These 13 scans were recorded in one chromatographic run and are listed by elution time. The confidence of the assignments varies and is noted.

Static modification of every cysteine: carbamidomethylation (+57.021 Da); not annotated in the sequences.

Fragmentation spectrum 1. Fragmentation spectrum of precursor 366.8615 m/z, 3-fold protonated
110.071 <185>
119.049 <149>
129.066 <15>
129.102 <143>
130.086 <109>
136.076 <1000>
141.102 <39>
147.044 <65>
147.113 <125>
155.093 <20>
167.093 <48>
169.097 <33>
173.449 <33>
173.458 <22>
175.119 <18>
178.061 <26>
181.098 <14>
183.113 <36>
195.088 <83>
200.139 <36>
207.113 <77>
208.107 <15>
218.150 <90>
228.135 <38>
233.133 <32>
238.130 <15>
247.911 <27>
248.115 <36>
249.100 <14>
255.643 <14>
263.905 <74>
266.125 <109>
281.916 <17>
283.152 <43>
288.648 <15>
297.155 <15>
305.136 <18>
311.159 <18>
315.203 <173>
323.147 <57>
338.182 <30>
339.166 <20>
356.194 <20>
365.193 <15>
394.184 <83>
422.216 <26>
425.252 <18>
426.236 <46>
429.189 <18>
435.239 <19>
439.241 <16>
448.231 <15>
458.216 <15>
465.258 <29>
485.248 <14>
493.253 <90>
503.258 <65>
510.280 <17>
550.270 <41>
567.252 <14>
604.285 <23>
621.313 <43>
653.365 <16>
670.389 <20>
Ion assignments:
imm(H) 110.071
internal AG 129.066
y1-H2O 129.102
y1-NH3 130.086
imm(Y) 136.076
internal PA-CO 141.102
y1 147.113
internal GH-CO 167.093
internal PA 169.097
internal GH 195.088
y2-H2O 200.139
a2 207.113
y2 218.150
internal QV 228.135
internal HQ-CO 238.130
internal HQ 266.125
internal QPA 297.155
y3 315.203
internal GHQ 323.147
internal QVQ 356.194
internal HQV 365.193
internal AGHQ 394.184
internal GHQV 422.216
y4-H2O 425.252
y4-NH3 426.236
b4 429.189
internal HQVQ 493.253
y6-NH3 653.365
y6 670.389
Putative peptide: YAGHQVQPAK
Confidence: probable
Theoretical neutral mass: 1097.5618 Da; Residues the ladder does not order: Y1-H4, Q5-Q7

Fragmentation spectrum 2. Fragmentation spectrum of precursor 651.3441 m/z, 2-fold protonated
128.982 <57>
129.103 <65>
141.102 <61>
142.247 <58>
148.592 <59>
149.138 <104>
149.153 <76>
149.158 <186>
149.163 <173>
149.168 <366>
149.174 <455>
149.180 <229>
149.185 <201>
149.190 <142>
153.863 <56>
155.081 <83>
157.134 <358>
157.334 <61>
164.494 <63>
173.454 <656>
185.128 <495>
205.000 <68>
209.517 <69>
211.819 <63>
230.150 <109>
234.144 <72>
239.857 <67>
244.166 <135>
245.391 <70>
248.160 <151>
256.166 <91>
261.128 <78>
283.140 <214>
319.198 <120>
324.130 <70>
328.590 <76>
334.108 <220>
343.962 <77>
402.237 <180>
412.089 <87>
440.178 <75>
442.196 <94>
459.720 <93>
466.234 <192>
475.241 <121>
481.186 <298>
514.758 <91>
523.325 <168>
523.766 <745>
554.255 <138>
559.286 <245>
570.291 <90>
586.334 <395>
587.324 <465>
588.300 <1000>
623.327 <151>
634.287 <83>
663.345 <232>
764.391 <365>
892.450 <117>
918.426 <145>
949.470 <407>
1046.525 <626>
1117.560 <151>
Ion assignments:
y1-H2O 129.103
a2 157.134
b2 185.128
b3 256.166
internal PGQ 283.140
y9-H2O++ 466.234
y9++ 475.241
y10-H2O++ 514.758
y10++ 523.766
y11++ 559.286
y6 663.345
y7 764.391
y8 892.450
y9 949.470
y10 1046.525
y11 1117.560
Putative peptide: AIAPGQTSSEGRK
Confidence: confident
Theoretical neutral mass: 1300.6735 Da; Residues the ladder does not order: A1-I2, S8-K13

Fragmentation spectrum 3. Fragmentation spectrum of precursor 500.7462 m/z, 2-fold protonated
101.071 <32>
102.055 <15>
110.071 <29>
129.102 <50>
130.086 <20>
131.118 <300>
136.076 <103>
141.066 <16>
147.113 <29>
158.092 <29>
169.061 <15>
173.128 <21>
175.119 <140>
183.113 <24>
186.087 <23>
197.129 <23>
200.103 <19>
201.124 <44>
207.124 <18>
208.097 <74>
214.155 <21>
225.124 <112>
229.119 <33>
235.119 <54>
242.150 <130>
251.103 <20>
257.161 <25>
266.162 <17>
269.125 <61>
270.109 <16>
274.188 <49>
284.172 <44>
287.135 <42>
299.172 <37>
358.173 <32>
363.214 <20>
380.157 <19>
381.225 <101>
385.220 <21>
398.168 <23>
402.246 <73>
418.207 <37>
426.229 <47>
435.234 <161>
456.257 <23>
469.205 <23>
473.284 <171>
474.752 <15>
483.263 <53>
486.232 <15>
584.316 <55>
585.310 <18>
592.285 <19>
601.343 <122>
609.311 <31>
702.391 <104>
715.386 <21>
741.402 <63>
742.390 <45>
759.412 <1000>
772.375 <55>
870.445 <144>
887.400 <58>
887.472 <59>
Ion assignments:
imm(H) 110.071
y1-H2O 129.102
y1-NH3 130.086
imm(Y) 136.076
y1 147.113
a2 201.124
b2 229.119
y2-H2O 266.162
y2 284.172
y3-H2O 363.214
y3 381.225
y5-NH3 592.285
y5 609.311
y6 772.375
y7 887.400
Putative peptide: IDYNNPHK
Confidence: probable
Theoretical neutral mass: 999.4774 Da; Residues the ladder does not order: none
Probable co-eluting peptide: LQGTQAQVR (2+, m/z 500.78): y1 175.119, b2 242.150, y2 274.188, b3 299.172, y3 402.246, y4 473.284, y5 601.343, y6 702.391, y7 759.412, y8 887.472

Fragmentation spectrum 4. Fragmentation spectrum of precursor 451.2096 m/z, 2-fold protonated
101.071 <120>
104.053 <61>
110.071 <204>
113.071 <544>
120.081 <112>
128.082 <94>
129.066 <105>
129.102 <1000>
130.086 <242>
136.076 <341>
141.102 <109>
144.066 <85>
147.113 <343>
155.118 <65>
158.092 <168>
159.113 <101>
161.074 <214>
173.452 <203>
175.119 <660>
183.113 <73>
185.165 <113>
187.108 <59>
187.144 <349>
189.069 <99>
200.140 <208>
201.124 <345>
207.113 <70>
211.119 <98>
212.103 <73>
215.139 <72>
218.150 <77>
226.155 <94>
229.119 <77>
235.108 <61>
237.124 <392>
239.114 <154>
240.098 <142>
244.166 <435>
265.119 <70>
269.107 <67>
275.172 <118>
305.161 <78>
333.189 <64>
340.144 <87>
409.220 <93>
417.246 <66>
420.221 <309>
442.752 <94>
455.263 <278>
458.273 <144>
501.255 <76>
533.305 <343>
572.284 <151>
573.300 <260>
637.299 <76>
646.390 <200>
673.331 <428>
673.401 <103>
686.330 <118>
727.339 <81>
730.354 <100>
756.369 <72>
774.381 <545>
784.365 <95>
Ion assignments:
imm(M) 104.053
imm(Y) 136.076
y1-NH3 158.092
y1 175.119
a2 237.124
b2 265.119
y4-CH4SO 458.273
y5-CH4SO 573.300
y5 637.299
Putative peptide: TYDM[Oxidation]LSR
Confidence: likely
Probable co-eluting peptide: KTTYSFR (2+, m/z 451.74): y3 409.220, y4 572.284, y5 673.331, y6 774.381

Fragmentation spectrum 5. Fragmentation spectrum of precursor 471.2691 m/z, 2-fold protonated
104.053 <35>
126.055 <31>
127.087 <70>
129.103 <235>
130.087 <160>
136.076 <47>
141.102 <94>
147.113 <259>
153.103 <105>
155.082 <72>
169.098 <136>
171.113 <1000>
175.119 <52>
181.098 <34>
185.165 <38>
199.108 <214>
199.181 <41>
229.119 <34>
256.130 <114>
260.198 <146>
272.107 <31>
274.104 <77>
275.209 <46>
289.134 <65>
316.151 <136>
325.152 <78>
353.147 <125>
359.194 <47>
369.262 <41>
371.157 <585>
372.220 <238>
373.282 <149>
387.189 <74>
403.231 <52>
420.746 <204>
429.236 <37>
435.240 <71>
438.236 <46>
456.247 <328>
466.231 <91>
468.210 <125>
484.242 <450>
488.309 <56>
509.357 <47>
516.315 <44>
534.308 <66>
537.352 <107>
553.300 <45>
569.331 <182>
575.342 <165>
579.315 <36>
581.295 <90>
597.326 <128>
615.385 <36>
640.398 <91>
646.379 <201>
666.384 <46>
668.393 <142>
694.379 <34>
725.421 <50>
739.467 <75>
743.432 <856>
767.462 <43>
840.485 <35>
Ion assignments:
y1-H2O 129.103
y1-NH3 130.087
internal PA-CO 141.102
y1 147.113
internal PA 169.098
a2 171.113
b2-H2O 181.098
b2 199.108
internal DL 229.119
internal PAS 256.130
y2 260.198
internal ASD 274.104
internal SDL 316.151
internal PASD 371.157
y7++ 372.220
y3 373.282
internal ASDL 387.189
y8++ 420.746
internal SDLL 429.236
internal PPASD 468.210
internal PASDL 484.242
y4 488.309
y5 575.342
internal PPASDL 581.295
internal PASDLL 597.326
y6 646.379
y7-H2O 725.421
y7 743.432
y8 840.485
Putative peptide: TPPASDLLK
Confidence: confident
Theoretical neutral mass: 940.5229 Da; Residues the ladder does not order: none
Probable co-eluting peptide: VIRPAMVIVCKK (3+, m/z 471.95): y2 275.209, b3 369.262, y3 435.240, y4 534.308, b5 537.352, b6 668.393, b7 767.462

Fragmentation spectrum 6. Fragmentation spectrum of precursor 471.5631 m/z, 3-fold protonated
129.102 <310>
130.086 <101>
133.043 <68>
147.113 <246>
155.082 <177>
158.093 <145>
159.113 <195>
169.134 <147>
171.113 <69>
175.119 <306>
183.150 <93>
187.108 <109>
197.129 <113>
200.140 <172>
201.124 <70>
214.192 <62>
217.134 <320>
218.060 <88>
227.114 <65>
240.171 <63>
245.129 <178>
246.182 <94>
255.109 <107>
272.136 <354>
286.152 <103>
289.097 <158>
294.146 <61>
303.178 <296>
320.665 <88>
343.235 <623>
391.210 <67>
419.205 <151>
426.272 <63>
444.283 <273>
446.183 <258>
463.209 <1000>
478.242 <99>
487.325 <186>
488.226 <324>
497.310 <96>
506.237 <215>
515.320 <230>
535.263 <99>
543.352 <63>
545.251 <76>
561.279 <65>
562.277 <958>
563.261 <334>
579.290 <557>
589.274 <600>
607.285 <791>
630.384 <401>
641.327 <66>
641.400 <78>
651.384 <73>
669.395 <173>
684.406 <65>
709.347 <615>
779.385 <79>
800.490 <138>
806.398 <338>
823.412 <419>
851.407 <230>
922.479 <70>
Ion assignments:
imm(C(cam)) 133.043
y1-NH3 158.093
y1 175.119
internal PF-CO 217.134
internal CG 218.060
internal PF 245.129
b2-NH3 255.109
b2 272.136
y3-NH3 286.152
internal CGA 289.097
y3 303.178
a3 391.210
b3 419.205
y4-NH3 446.183
y4 463.209
a4 478.242
b4-H2O 488.226
b4 506.237
y5-NH3 545.251
y5 562.277
a5 579.290
b5-H2O 589.274
b5 607.285
y6 709.347
y7 806.398
a7 823.412
b7 851.407
Putative peptide: RDFSTPFVCGAR
Confidence: confident
Theoretical neutral mass: 1411.6667 Da; Residues the ladder does not order: R1-D2, G10-A11
Probable co-eluting peptide: KISSVPGISVTPVK (3+, m/z 471.29): y1 147.113, y2 246.182, y3 343.235, y4 444.283, b5 515.320, y5 543.352, y6 630.384, b7 669.395, y8 800.490

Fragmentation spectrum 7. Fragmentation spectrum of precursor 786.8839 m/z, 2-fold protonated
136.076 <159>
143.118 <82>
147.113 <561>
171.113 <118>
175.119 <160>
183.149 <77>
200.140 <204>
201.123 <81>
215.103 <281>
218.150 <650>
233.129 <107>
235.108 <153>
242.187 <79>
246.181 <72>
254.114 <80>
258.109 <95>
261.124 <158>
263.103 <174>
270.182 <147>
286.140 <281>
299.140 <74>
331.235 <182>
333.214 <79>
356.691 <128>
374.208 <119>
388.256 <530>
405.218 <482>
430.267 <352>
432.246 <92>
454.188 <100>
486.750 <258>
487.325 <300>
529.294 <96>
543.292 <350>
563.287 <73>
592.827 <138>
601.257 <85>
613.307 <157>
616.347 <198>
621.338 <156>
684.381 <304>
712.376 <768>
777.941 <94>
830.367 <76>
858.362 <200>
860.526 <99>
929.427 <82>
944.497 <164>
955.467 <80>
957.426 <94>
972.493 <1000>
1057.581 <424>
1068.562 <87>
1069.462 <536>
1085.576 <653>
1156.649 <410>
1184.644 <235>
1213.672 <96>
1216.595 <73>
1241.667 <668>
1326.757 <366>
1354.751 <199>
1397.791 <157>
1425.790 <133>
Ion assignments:
y1 147.113
b2 215.103
y2 246.181
b3 286.140
y3 333.214
y4 430.267
y5 616.347
a8 830.367
b8 858.362
a9 929.427
b9 957.426
y10 1216.595
Putative peptide: VDAAFGCHVWPSVK
Confidence: probable
Theoretical neutral mass: 1571.7555 Da; Residues the ladder does not order: V1-D2, F5-H8
Probable co-eluting peptide: RPGTSNVPYIVGLAK (2+, m/z 786.45): y2 218.150, y3 331.235, y4 388.256, y5 487.325, b6 613.307, b7 712.376, y8 860.526, b9 972.493, b10 1085.576, b11 1184.644, b12 1241.667, b13 1354.751, b14 1425.790

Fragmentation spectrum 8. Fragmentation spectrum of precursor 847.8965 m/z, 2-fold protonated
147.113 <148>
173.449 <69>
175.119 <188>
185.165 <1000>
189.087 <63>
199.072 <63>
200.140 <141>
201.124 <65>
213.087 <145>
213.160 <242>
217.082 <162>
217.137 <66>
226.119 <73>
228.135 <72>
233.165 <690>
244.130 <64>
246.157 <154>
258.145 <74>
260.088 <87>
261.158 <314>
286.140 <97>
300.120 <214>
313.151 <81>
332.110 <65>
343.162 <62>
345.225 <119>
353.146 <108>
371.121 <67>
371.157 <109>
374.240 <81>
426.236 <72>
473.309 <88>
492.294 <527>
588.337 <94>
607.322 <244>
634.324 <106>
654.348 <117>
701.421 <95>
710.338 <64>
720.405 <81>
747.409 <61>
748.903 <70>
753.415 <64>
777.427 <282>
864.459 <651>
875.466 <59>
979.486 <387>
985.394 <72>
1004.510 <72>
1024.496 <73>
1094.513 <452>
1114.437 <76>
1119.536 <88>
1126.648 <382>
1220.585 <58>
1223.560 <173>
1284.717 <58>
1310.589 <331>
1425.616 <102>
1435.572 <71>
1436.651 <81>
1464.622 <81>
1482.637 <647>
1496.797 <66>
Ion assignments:
y1 175.119
a2 185.165
internal SE-CO 189.087
internal SE-H2O 199.072
b2 213.160
internal SE 217.082
y2 246.157
internal SGI 258.145
internal GDS 260.088
internal IGD 286.140
internal DSE 332.110
y3 345.225
y4 492.294
y5 607.322
y6 720.405
y7 777.427
y8 864.459
y9 979.486
y10 1094.513
y11 1223.560
y12 1310.589
y13 1425.616
y14-H2O 1464.622
y14 1482.637
Putative peptide: VIGDSEDDSGIDFVAR
Confidence: confident
Theoretical neutral mass: 1693.7795 Da; Residues the ladder does not order: V1-I2

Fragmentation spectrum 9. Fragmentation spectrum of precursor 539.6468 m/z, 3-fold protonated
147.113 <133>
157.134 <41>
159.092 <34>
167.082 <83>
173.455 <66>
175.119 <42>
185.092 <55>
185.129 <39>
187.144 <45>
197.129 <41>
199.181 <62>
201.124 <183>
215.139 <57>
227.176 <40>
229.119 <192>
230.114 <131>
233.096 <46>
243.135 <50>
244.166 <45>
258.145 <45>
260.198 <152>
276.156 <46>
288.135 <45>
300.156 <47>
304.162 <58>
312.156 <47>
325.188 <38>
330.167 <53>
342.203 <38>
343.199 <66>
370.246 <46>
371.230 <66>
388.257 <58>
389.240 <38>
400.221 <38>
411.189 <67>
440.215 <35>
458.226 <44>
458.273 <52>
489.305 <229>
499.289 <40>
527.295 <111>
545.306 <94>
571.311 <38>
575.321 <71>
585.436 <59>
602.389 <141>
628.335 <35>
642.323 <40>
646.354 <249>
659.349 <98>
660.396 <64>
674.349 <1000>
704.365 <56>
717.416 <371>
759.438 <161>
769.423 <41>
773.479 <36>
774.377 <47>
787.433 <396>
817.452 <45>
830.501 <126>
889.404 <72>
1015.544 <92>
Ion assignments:
y1 147.113
internal IT-CO 187.144
internal IT-H2O 197.129
internal LL-CO 199.181
internal VT 201.124
internal IT 215.139
internal LL 227.176
internal LD 229.119
internal TQ 230.114
internal EL 243.135
y2 260.198
internal SEL-H2O 312.156
internal ITQ-H2O 325.188
internal SEL 330.167
internal LLD 342.203
internal ITQ 343.199
y3-H2O 370.246
y3-NH3 371.230
y3 388.257
internal DITQ 458.226
b4 458.273
y4 489.305
b5-H2O 527.295
b5 545.306
y5 602.389
a6 646.354
b6 674.349
y6 717.416
a7 759.438
b7-H2O 769.423
b7 787.433
y7 830.501
b9 1015.544
Putative peptide: RVTTSELLDITQLK
Confidence: confident
Theoretical neutral mass: 1615.9145 Da; Residues the ladder does not order: R1-T4

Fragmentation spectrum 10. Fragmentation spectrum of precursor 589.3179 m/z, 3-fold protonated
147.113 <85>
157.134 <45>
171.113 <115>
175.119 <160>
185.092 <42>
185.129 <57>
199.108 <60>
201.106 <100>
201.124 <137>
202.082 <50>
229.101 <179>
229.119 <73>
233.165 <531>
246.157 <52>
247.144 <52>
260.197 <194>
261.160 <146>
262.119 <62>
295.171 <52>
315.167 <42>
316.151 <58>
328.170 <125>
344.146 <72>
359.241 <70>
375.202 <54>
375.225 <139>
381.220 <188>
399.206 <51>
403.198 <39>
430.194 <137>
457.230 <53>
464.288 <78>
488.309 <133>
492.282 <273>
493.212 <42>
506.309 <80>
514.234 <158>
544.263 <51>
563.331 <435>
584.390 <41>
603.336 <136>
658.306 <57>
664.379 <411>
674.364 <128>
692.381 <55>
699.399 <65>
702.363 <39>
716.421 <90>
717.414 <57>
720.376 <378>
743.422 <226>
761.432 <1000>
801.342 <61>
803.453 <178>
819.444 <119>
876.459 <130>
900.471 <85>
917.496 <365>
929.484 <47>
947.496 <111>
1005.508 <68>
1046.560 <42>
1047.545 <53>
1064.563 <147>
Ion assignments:
internal LA-CO 157.134
internal VA 171.113
y1 175.119
internal LA 185.129
internal PT 199.108
internal PM-CO 201.106
internal VT 201.124
internal PM 229.101
internal FL-CO 233.165
y2 246.157
internal FL 261.160
b5++ 295.171
internal PMV 328.170
y3 359.241
y7++ 381.220
internal PMVA 399.206
internal PTGF 403.198
a4 464.288
b4 492.282
internal TYPM 493.212
y4 506.309
internal PMVAD 514.234
y5 563.331
y6 664.379
a6 692.381
b6-H2O 702.363
b6 720.376
y7-H2O 743.422
y7 761.432
b7 819.444
y8 876.459
y9-H2O 929.484
y9 947.496
b9 1005.508
y10 1046.560
Putative peptide: KVTYPMVADPTGFLAR
Confidence: confident
Theoretical neutral mass: 1764.9233 Da; Residues the ladder does not order: K1-Y4

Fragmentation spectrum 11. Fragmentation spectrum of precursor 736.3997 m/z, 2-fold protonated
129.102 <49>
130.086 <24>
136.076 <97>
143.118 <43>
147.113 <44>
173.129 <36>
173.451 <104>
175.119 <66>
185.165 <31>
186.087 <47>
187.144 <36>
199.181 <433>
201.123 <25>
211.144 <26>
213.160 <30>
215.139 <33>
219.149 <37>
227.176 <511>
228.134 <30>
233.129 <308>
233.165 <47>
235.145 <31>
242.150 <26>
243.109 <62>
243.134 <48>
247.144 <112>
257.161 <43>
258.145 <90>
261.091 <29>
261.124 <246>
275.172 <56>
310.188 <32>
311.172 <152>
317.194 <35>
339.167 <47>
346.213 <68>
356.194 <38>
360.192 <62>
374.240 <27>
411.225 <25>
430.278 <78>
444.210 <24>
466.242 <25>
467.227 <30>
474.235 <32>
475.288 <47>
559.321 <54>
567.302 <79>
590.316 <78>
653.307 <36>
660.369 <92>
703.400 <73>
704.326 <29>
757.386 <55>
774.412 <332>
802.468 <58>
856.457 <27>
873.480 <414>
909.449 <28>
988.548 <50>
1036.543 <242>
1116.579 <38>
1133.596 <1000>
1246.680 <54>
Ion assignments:
y1-H2O 129.102
y1-NH3 130.086
y1 147.113
b2 186.087
b3 243.109
y2-H2O 257.161
y2-NH3 258.145
y2 275.172
b4-NH3 339.167
b4 356.194
y3 374.240
b5-H2O 466.242
b5-NH3 467.227
y4 475.288
y5 590.316
b6-NH3 653.307
y6 703.400
y7 802.468
y8 988.548
Putative peptide: QGGIQWVIDTVQK
Confidence: probable
Theoretical neutral mass: 1470.7831 Da; Residues the ladder does not order: Q1-G2
Probable co-eluting peptide: LLIPYVNTEIAAR (2+, m/z 736.93): y1 175.119, b2 227.176, y3 317.194, y4 430.278, y5 559.321, y6 660.369, y7 774.412, y8 873.480, y9 1036.543, y10 1133.596, y11 1246.680

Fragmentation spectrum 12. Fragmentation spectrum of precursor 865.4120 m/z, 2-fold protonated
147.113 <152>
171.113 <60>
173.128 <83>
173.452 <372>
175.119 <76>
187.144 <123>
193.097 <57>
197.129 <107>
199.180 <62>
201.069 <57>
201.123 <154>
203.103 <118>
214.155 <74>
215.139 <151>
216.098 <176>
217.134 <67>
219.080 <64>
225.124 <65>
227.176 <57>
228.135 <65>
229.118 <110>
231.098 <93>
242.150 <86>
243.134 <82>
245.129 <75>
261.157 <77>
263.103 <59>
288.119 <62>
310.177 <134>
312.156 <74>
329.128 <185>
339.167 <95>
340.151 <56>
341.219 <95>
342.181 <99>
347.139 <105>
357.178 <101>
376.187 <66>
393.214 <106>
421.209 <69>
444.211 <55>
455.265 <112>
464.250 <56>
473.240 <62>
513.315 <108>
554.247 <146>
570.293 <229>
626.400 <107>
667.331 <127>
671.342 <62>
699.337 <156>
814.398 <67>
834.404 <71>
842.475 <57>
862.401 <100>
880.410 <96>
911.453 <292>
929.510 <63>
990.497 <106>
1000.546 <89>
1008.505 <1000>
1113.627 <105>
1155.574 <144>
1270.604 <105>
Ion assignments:
y1 147.113
b2-H2O 201.069
b2 219.080
y2 310.177
b3-H2O 329.128
internal FPP 342.181
b3 347.139
internal QLD 357.178
internal LDF 376.187
y3-H2O 421.209
internal SQLD 444.211
internal PPFL 455.265
internal LDFP 473.240
y4 554.247
internal PPFLD 570.293
y5 667.331
internal PPFLDE 699.337
y6 814.398
y7 911.453
y8-H2O 990.497
y8 1008.505
y9 1155.574
y10 1270.604
Putative peptide: MSQLDFPPFLDEYK
Confidence: confident
Theoretical neutral mass: 1728.8069 Da; Residues the ladder does not order: M1-S2, D11-E12

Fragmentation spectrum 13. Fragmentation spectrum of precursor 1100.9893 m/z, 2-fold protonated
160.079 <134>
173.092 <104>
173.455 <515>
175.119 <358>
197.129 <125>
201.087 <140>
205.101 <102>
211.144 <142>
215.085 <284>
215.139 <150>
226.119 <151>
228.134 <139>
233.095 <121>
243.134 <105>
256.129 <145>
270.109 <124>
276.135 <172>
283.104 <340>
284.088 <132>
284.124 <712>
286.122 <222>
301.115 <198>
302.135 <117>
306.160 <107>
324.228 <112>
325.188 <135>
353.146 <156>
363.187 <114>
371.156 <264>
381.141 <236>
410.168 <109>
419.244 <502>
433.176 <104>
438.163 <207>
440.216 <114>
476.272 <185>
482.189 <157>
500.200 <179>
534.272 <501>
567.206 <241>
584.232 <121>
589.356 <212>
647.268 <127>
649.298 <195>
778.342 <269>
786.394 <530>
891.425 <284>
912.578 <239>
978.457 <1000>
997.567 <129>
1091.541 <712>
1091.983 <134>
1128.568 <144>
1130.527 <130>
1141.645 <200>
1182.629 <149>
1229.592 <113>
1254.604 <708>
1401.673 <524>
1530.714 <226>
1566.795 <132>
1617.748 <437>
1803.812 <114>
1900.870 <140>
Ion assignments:
y1 175.119
internal LE-CO 215.139
internal LE 243.134
internal GDP 270.109
b3-H2O 283.104
b3-NH3 284.088
internal PGE 284.124
b3 301.115
y2 306.160
internal PGES 371.156
b4-NH3 381.141
y3 419.244
b5-NH3 438.163
internal PGESE 500.200
y4 534.272
b6-NH3 567.206
b6 584.232
internal PGESEF 647.268
y5 649.298
y6 778.342
y7 891.425
y8 978.457
y9 1091.541
prec-H2O++ 1091.983
y10 1254.604
y11 1401.673
y12 1530.714
y13 1617.748
y15 1803.812
y16 1900.870
Putative peptide: QGDPGESEFYLSLEDDLMR
Confidence: confident
Theoretical neutral mass: 2199.9630 Da; Residues the ladder does not order: Q1-D3, G5-E6

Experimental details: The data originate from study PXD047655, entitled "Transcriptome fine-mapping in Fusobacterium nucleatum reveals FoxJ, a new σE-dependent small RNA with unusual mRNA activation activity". Sample organism: Fusobacterium nucleatum subsp. nucleatum ATCC 23726. The sample: strain: ATCC 23726; material: cells; genome: NZ_CP028109.1. The peptides result from digestion with trypsin. Precursors were fragmented using HCD; instrument: Orbitrap Fusion.